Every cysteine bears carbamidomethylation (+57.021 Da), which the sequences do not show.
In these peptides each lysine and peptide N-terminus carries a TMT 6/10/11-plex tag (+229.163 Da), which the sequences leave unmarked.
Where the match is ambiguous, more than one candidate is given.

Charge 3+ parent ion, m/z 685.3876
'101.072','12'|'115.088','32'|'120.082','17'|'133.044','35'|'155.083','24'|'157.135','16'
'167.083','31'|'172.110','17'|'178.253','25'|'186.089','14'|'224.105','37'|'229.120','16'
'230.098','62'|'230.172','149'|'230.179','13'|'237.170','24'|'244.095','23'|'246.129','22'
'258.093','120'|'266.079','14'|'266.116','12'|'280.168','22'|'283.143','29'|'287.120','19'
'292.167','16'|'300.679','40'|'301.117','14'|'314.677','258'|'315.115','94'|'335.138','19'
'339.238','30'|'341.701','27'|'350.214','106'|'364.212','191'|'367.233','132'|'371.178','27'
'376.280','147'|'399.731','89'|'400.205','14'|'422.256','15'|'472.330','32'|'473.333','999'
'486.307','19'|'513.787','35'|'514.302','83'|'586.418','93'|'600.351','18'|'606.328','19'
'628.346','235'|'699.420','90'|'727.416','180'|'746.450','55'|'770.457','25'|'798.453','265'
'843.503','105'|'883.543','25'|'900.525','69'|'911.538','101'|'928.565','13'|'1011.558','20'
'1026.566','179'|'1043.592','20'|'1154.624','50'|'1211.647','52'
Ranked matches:
- HFNVALDQGPCLPK, 99%
Mods: only the fixed ones
Monoisotopic mass: 2053.1185 Da
Mass error: +10.9 ppm
Bond coverage: 13 of 13
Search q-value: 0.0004
From protein: Radical SAM domain protein (Dhaf_4919, B8G0H7)
Residues: 350-363
Order not shown by the fragments: none
Annotated peaks: 101.072: Q immonium | 120.082: F immonium | 133.044: C(cam) immonium | 155.083: int GP | 186.089: int QG | 229.120: int LD | 230.098: int PC-CO | 230.172: whole tag | 237.170: y2^2 | 244.095: int DQ | 258.093: int PC | 283.143: int QGP | 301.117: int DQG | 314.677: b3^2 | 315.115: int GPC | 339.238: a1 | 364.212: b4^2 | 367.233: b1 | 371.178: int PCL | 376.280: y1 | 399.731: b5^2 | 422.256: y5^2 | 473.333: y2 | 486.307: a2 | 513.787: b7^2 | 514.302: b2 | 586.418: y3 | 600.351: a3 | 606.328: b9^2 | 628.346: b3 | 699.420: a4 | 727.416: b4 | 746.450: y4 | 770.457: a5 | 798.453: b5 | 843.503: y5 | 883.543: a6 | 900.525: y6 | 911.538: b6 | 1011.558: y7-NH3 | 1026.566: b7 | 1154.624: b8 | 1211.647: b9

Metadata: The material is from Desulfitobacterium hafniense DCB-2. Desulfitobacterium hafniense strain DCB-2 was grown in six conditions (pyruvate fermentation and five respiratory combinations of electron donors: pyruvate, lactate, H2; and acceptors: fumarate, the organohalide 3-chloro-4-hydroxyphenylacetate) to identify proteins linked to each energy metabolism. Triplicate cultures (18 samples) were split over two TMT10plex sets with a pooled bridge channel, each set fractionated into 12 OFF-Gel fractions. Sample conditions: strain: DCB-2; material: cells; extract: OFF-Gel peptide fraction; fraction: 09. Proteins were digested with trypsin. Fragment spectra were generated by HCD and measured on Orbitrap Fusion Lumos.